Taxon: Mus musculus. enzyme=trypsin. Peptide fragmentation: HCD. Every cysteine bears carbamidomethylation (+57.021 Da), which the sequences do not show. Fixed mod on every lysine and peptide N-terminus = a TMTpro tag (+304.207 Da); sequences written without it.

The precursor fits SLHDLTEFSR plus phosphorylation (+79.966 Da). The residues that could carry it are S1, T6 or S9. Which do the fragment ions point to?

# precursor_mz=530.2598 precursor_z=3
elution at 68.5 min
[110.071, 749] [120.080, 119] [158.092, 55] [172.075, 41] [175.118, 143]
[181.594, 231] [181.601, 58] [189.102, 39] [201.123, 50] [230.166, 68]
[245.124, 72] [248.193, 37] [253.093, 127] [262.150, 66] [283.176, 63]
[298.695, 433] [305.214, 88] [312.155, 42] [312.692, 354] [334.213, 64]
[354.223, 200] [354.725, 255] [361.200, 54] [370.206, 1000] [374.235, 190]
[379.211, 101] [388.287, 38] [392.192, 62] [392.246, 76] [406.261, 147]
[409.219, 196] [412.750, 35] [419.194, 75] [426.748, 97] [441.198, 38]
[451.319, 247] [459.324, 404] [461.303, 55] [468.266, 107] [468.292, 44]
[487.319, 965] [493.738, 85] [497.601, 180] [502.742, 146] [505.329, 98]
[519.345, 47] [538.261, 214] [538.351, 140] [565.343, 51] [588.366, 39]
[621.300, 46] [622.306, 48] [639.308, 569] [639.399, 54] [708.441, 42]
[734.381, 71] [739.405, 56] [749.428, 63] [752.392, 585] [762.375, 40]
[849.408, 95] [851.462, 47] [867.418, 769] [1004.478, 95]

The site of modification is S1; the peptide is S[+79.9663]LHDLTEFSR. Looking at y5 at 639.308, y6 at 752.392 and y7 at 867.418, the match is with S1, not with T6. A modification at S1 accounts for y5 at 639.308, y6 at 752.392 and y7 at 867.418, whereas one at S9 does not.

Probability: 99%
Peak labels:
175.118 → y1 +R
262.150 → y2 +S
409.219 → y3 +F
538.261 → y4 +E
639.308 → y5 +T
752.392 → y6 +L
867.418 → y7 +D
1004.478 → y8 +H
502.742 → y8++
419.194 → b4++
158.092 → y1-NH3
245.124 → y2-NH3
392.192 → y3-NH3
621.300 → y5-H2O
734.381 → y6-H2O
849.408 → y7-H2O
493.738 → y8-H2O++
487.319 → b2-H3PO4
312.692 → b3-H3PO4++
739.405 → b4-H3PO4
370.206 → b4-H3PO4++
426.748 → b5-H3PO4++
497.601 → precursor-H3PO4+++
253.093 → int(HD)
110.071 → imm H
120.080 → imm F
305.214 → tag ion